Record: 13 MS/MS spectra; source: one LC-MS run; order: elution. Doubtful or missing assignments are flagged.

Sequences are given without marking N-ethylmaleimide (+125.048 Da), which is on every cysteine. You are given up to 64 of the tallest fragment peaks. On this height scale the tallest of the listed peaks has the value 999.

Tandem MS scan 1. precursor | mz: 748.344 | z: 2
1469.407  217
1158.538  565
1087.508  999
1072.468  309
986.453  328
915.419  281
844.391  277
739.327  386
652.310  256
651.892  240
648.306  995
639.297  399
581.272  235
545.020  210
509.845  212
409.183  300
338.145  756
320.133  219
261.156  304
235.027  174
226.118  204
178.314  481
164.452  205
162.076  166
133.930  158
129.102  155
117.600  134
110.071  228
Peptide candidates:
#1 AEHATAAYQQ(deam)YNK (prob. 50%)
#2 AEHATAAYQ(deam)QYNK (prob. 45%)
Localization is not certain.
Matched peaks, assuming the first: 261.156 [y2] | 844.391 [y6] | 915.419 [y7] | 986.453 [y8] | 1087.508 [y9] | 1158.538 [y10] | 648.306 [y11^2] | 338.145 [b3] | 409.183 [b4] | 581.272 [b6] | 652.310 [b7] | 1072.468 [b10] | 129.102 [y1-H2O] | 639.297 [y11-H2O^2] | 320.133 [b3-H2O] | 739.327 [precursor-H2O^2] | 110.071 [immonium H]

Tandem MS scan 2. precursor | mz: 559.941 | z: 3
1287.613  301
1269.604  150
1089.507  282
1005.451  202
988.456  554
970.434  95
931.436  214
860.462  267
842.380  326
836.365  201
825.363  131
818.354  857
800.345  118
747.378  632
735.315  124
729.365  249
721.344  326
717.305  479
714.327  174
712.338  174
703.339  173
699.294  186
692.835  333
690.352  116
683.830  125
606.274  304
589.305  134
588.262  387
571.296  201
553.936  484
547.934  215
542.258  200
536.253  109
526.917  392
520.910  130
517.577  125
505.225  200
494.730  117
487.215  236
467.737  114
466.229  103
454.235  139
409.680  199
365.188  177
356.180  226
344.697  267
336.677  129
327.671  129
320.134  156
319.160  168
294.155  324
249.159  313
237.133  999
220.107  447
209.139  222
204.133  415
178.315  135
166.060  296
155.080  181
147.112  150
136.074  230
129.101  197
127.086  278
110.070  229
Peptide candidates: no reliable match

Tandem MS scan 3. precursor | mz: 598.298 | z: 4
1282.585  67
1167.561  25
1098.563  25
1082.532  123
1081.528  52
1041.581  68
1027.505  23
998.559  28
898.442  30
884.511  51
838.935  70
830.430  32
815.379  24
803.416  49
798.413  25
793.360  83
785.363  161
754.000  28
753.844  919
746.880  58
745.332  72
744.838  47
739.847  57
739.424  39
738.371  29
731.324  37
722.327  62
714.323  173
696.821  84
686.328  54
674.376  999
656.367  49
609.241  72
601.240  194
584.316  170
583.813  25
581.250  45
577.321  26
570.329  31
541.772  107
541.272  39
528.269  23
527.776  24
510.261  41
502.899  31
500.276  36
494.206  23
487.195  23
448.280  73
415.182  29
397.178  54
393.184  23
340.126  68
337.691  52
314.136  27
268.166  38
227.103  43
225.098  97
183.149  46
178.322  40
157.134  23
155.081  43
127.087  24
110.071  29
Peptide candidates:
#1 SHDFGGIAIDNHQNPLPESTLK (prob. 99%)
Modifications: none; Cleavages seen: 12 of 21
Matched peaks: 448.280 [y4] | 577.321 [y5] | 674.376 [y6] | 337.691 [y6^2] | 884.511 [y8] | 998.559 [y9] | 746.880 [y13^2] | 803.416 [y14^2] | 838.935 [y15^2] | 225.098 [b2] | 340.126 [b3] | 487.195 [b4] | 601.240 [b6] | 714.323 [b7] | 785.363 [b8] | 393.184 [b8^2] | 898.442 [b9] | 696.821 [b13^2] | 753.844 [b14^2] | 502.899 [b14^3] | 656.367 [y6-H2O] | 738.371 [y13-NH3^2] | 830.430 [y15-NH3^2] | 744.838 [b14-H2O^2] | 745.332 [b14-NH3^2] | 793.360 [b15-H2O^2] | 686.328 [a7] | 227.103 [internal PE] | 314.136 [internal PES] | 415.182 [internal PEST] | 528.269 [internal PESTL] | 110.071 [immonium H]

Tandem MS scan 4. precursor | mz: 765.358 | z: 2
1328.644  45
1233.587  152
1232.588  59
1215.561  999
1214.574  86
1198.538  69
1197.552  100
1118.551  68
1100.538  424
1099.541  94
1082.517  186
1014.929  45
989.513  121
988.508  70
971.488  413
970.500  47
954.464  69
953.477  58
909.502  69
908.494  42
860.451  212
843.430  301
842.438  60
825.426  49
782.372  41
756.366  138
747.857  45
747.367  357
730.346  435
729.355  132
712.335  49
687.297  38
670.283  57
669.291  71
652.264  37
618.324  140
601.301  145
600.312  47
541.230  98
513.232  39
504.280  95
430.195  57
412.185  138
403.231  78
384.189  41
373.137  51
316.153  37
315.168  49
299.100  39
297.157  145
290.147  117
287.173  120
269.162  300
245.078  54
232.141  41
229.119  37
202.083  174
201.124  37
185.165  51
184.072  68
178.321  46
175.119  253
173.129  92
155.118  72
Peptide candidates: none found

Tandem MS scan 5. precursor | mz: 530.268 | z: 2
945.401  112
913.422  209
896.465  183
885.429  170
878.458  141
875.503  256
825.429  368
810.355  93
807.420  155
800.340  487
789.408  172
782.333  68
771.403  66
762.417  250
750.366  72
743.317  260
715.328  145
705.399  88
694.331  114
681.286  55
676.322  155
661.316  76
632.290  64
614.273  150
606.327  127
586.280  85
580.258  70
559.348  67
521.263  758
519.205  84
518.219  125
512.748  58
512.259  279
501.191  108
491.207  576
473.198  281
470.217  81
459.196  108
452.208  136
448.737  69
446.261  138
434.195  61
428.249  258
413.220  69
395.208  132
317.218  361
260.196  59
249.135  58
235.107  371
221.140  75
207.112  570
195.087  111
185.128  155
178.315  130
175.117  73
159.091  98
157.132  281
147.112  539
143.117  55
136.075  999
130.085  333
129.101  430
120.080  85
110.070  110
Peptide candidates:
#1 YALELEGLK and an aluminium ion in place of three protons (+23.958 Da), position not fixed by the fragments (prob. 90%)
Matched peaks: 147.112 [y1] | 260.196 [y2] | 317.218 [y3] | 446.261 [y4] | 559.348 [y5] | 825.429 [y7] | 413.220 [y7^2] | 896.465 [y8] | 448.737 [y8^2] | 235.107 [b2] | 501.191 [b4] | 614.273 [b5] | 743.317 [b6] | 800.340 [b7] | 913.422 [b8] | 129.101 [y1-H2O] | 130.085 [y1-NH3] | 428.249 [y4-H2O] | 694.331 [y6-H2O] | 807.420 [y7-H2O] | 878.458 [y8-H2O] | 782.333 [b7-H2O] | 207.112 [a2] | 473.198 [a4] | 586.280 [a5] | 885.429 [a8] | 521.263 [precursor-H2O^2] | 157.132 [internal AL-CO] | 185.128 [internal AL] | 136.075 [immonium Y]

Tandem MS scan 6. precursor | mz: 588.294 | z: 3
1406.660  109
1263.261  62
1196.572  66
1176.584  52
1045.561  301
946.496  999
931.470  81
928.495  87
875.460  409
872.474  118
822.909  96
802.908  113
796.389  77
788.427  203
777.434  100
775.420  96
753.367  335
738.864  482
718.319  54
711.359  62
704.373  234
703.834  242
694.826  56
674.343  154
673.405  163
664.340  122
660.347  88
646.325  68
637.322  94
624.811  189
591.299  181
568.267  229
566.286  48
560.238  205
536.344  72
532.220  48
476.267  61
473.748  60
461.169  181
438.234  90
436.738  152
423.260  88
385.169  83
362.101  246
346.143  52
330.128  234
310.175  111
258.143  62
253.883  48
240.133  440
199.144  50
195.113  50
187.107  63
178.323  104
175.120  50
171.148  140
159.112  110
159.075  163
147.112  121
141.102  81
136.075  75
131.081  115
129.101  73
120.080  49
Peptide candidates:
#1 ASVVDDMVASN(deam)HLLYK (prob. 99%)
Modifications: deamidation on N11; Cleavages seen: 13 of 15
Matched peaks: 147.112 [y1] | 310.175 [y2] | 423.260 [y3] | 536.344 [y4] | 673.405 [y5] | 788.427 [y6] | 875.460 [y7] | 438.234 [y7^2] | 946.496 [y8] | 473.748 [y8^2] | 1045.561 [y9] | 646.325 [y11^2] | 1406.660 [y12] | 703.834 [y12^2] | 753.367 [y13^2] | 802.908 [y14^2] | 159.075 [b2] | 258.143 [b3] | 129.101 [y1-H2O] | 928.495 [y8-H2O] | 637.322 [y11-H2O^2] | 694.826 [y12-H2O^2] | 240.133 [b3-H2O] | 131.081 [a2] | 159.112 [internal SV-CO] | 171.148 [internal VV-CO] | 187.107 [internal SV] | 199.144 [internal VV] | 330.128 [internal VDD] | 346.143 [internal DMV] | 362.101 [internal DDM] | 461.169 [internal VDDM] | 136.075 [immonium Y]

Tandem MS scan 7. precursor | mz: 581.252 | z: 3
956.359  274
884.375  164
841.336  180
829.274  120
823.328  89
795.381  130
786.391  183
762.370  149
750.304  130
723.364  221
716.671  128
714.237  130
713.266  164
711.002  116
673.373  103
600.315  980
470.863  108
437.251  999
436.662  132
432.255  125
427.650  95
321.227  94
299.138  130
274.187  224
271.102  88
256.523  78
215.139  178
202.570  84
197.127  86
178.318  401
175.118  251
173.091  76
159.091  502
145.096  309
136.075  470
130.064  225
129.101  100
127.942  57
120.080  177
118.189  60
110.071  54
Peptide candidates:
#1 ELAPYDQDWYYVR + an aluminium ion in place of three protons (+23.958 Da) (site open) (prob. 90%)
Matched peaks: 175.118 [y1] | 274.187 [y2] | 437.251 [y3] | 600.315 [y4] | 786.391 [y5] | 750.304 [y11^2] | 713.266 [b6] | 841.336 [b7] | 956.359 [b8] | 823.328 [b7-H2O] | 215.139 [a2] | 829.274 [internal PYD(al)QDW] | 136.075 [immonium Y] | 159.091 [immonium W]

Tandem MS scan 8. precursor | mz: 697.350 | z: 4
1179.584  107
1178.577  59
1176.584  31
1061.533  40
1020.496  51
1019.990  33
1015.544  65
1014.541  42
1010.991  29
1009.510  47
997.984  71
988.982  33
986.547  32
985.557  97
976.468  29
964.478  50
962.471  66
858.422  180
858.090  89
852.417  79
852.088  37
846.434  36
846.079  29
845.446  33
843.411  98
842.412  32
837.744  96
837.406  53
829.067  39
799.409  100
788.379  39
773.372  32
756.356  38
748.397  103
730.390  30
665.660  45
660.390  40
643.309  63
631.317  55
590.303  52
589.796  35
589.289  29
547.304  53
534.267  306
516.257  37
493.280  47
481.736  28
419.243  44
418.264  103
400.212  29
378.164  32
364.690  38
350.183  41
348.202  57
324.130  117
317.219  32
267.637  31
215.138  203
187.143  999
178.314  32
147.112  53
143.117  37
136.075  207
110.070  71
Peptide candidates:
#1 TLPIHADPPAYVDQSTAPEVLETGIK + an aluminium ion in place of three protons (+23.958 Da) (site open) (prob. 40%)
Matched peaks: 147.112 [y1] | 317.219 [y3] | 418.264 [y4] | 547.304 [y5] | 660.390 [y6] | 985.557 [y9] | 493.280 [y9^2] | 756.356 [y14^2] | 1019.990 [y19^2] | 858.090 [y24^3] | 215.138 [b2] | 748.397 [b7] | 845.446 [b8] | 1176.584 [b11] | 962.471 [y18-H2O^2] | 1010.991 [y19-H2O^2] | 730.390 [b7-H2O] | 187.143 [a2] | 324.130 [internal HAD] | 348.202 [internal PIH] | 534.267 [internal PIHAD] | 631.317 [internal PIHADP] | 110.070 [immonium H] | 136.075 [immonium Y] | 858.422 [y24^3 M+1] | 1020.496 [y19^2 M+1]

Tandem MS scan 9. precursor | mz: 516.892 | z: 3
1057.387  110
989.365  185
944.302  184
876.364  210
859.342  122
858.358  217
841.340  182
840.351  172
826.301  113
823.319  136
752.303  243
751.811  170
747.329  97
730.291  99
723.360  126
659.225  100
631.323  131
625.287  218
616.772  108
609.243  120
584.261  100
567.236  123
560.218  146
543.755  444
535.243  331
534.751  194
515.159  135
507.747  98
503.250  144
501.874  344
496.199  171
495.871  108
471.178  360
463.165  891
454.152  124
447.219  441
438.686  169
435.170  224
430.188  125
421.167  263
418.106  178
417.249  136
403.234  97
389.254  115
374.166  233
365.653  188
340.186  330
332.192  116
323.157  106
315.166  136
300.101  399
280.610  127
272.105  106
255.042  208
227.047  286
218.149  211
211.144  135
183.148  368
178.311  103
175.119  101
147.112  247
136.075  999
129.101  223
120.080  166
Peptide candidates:
#1 CAYPIEYIDNAK and an aluminium ion in place of three protons (+23.958 Da), position not fixed by the fragments (prob. 90%)
Matched peaks: 147.112 [y1] | 218.149 [y2] | 332.192 [y3] | 447.219 [y4] | 723.360 [y6] | 876.364 [y7] | 438.686 [y7^2] | 543.755 [y9^2] | 625.287 [y10^2] | 300.101 [b2] | 463.165 [b3] | 560.218 [b4] | 826.301 [b6] | 989.365 [b7] | 129.101 [y1-H2O] | 315.166 [y3-NH3] | 430.188 [y4-NH3] | 858.358 [y7-H2O] | 859.342 [y7-NH3] | 534.751 [y9-H2O^2] | 535.243 [y9-NH3^2] | 616.772 [y10-NH3^2] | 272.105 [a2] | 435.170 [a3] | 183.148 [internal PI-CO] | 211.144 [internal PI] | 136.075 [immonium Y]

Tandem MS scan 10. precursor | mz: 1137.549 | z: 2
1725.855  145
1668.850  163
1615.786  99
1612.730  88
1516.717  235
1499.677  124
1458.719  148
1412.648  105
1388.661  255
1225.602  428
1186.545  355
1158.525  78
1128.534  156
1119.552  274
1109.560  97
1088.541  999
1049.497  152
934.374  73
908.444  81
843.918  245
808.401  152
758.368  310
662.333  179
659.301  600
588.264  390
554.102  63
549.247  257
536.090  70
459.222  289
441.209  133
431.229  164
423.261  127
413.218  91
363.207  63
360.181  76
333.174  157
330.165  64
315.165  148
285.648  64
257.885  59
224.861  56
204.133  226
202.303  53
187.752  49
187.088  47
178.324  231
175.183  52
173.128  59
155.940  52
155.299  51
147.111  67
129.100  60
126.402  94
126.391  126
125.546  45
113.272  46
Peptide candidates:
#1 (pyro)-EFSIEAVQYHPESILSEEGK (prob. 75%)
Matched peaks: 147.111 [y1] | 204.133 [y2] | 333.174 [y3] | 549.247 [y5] | 662.333 [y6] | 1088.541 [y10] | 1225.602 [y11] | 1388.661 [y12] | 1516.717 [y13] | 1615.786 [y14] | 808.401 [y14^2] | 843.918 [y15^2] | 908.444 [y16^2] | 459.222 [b4] | 588.264 [b5] | 659.301 [b6] | 758.368 [b7] | 1049.497 [b9] | 1186.545 [b10] | 1412.648 [b12] | 1499.677 [b13] | 1725.855 [b15] | 129.100 [y1-H2O] | 315.165 [y3-H2O] | 441.209 [b4-H2O] | 431.229 [a4] | 1128.534 [precursor-H2O^2] | 330.165 [internal SIE]

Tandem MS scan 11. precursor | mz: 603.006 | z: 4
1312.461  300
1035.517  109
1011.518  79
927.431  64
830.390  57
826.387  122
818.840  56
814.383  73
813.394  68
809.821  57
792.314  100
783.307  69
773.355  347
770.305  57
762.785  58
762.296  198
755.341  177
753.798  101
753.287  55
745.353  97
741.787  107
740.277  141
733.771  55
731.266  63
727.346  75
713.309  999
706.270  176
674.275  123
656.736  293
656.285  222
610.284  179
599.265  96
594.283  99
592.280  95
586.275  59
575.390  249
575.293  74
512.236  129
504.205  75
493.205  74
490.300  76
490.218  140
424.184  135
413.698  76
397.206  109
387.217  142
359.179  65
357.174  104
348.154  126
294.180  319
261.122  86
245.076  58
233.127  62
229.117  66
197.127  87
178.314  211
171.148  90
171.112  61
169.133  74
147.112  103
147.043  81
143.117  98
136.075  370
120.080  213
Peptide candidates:
#1 VPYYSYIDEEVATLGGSDSYK and an iron(III) ion in place of three protons (+52.911 Da), position not fixed by the fragments (prob. 90%)
Matched peaks: 147.112 [y1] | 397.206 [y3] | 512.236 [y4] | 599.265 [y5] | 656.285 [y6] | 713.309 [y7] | 826.387 [y8] | 413.698 [y8^2] | 927.431 [y9] | 762.296 [y14^2] | 818.840 [y15^2] | 197.127 [b2] | 610.284 [b5] | 773.355 [b6] | 1312.461 [b10] | 348.154 [y7-H2O^2] | 753.287 [y14-H2O^2] | 809.821 [y15-H2O^2] | 592.280 [b5-H2O] | 755.341 [b6-H2O] | 169.133 [a2] | 745.353 [a6] | 143.117 [internal VA-CO] | 171.112 [internal VA] | 229.117 [internal EV] | 233.127 [internal PY-CO] | 261.122 [internal PY] | 424.184 [internal PYY] | 674.275 [internal PYYSY] | 136.075 [immonium Y]

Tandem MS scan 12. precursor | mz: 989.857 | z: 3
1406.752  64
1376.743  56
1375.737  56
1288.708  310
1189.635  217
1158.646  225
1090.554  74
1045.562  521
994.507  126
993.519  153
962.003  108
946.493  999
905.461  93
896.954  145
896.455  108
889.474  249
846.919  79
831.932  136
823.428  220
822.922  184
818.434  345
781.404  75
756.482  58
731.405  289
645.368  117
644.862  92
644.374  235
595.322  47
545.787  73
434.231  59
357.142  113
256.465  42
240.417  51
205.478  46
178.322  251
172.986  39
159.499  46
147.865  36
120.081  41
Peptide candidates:
#1 VVVGAHID(-h2o)GYPVVSGETFIVGASSPITGTR (prob. 75%)
Matched peaks: 434.231 [y4] | 644.374 [y6] | 731.405 [y7] | 818.434 [y8] | 889.474 [y9] | 946.493 [y10] | 1045.562 [y11] | 1158.646 [y12] | 1406.752 [y14] | 993.519 [b10] | 545.787 [b11^2] | 1189.635 [b12] | 595.322 [b12^2] | 1288.708 [b13] | 644.862 [b13^2] | 1375.737 [b14] | 781.404 [b16^2] | 831.932 [b17^2] | 905.461 [b18^2] | 962.003 [b19^2] | 822.922 [b17-H2O^2] | 896.455 [b18-H2O^2] | 120.081 [immonium F] | 645.368 [b13^2 M+1] | 823.428 [b17-H2O^2 M+1] | 896.954 [b18-H2O^2 M+1] | 1376.743 [b14 M+1]

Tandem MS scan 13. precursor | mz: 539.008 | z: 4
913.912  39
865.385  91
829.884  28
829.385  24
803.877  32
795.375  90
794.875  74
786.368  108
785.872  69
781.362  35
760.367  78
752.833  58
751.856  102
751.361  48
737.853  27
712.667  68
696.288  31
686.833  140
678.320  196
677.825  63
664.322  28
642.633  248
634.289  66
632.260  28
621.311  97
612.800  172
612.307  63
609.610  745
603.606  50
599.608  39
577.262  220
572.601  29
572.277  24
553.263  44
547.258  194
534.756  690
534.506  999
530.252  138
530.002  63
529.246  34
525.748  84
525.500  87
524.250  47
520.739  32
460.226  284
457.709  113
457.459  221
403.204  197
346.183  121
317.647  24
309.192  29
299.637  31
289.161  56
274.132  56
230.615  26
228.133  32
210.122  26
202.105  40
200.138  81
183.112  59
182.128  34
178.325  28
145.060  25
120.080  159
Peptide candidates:
#1 QVVPPQLQEIAMFSSGGGGGR and a calcium ion in place of two protons (+37.947 Da), position not fixed by the fragments (prob. 90%)
Matched peaks: 289.161 [y3] | 346.183 [y4] | 403.204 [y5] | 202.105 [y5^2] | 460.226 [y6] | 230.615 [y6^2] | 547.258 [y7] | 274.132 [y7^2] | 634.289 [y8] | 317.647 [y8^2] | 781.362 [y9] | 632.260 [y13^2] | 696.288 [y14^2] | 752.833 [y15^2] | 865.385 [y17^2] | 913.912 [y18^2] | 457.459 [y18^4] | 228.133 [b2] | 529.246 [y7-H2O] | 210.122 [b2-H2O] | 309.192 [b3-H2O] | 200.138 [a2] | 534.506 [precursor-H2O^4] | 534.756 [precursor-NH3^4] | 145.060 [internal SG] | 120.080 [immonium F] | 457.709 [y18^4 M+1]

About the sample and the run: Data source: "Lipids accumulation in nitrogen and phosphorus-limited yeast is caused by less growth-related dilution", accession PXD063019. Species listed for the study: Yarrowia lipolytica and Rhodotorula toruloides. Sample details: strain: IFO0880; material: cells; method: label-free data-dependent acquisition, Orbitrap Fusion Lumos. Protein cleavage by trypsin. Fragmentation mode: HCD.